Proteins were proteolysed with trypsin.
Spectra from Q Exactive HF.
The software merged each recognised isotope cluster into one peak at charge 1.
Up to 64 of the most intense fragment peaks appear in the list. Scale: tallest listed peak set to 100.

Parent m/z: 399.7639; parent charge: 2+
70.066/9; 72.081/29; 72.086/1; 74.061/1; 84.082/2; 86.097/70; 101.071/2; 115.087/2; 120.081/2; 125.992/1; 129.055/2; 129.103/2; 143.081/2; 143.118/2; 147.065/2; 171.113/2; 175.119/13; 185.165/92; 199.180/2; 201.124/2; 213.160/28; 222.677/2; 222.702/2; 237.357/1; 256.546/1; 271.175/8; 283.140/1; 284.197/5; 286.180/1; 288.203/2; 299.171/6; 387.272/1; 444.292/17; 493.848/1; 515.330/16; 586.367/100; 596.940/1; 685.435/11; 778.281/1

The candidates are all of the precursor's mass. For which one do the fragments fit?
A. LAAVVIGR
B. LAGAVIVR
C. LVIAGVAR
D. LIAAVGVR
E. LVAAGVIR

E, LVAAGVIR.

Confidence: 0.99
Marked peaks:
72.081	imm. V
86.097	imm. L/I
115.087	int(AA-CO)
143.081	int(AA)
143.118	int(VA-CO)
171.113	int(VA)
175.119	y1
185.165	a2
213.160	b2
271.175	y2-NH3
284.197	b3
288.203	y2
299.171	int(VAAG)
387.272	y3
444.292	y4
515.330	y5
586.367	y6
685.435	y7